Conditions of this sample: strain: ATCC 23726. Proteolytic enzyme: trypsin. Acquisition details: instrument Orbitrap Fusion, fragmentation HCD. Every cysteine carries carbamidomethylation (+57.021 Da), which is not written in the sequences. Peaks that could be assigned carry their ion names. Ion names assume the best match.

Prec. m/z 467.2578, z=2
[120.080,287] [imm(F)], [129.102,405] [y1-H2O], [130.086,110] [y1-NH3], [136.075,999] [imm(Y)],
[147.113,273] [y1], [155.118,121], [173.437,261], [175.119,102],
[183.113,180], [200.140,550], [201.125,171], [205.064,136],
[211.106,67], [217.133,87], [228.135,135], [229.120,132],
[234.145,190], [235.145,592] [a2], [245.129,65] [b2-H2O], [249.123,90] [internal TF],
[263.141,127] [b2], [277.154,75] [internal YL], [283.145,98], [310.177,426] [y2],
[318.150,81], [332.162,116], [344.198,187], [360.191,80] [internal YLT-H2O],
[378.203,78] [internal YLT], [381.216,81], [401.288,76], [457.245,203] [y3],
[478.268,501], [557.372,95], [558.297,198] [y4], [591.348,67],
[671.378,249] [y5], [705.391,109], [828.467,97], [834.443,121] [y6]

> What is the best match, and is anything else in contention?
VYLTFYK (firm, 99%)

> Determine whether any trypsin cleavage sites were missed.
The peptide contains none.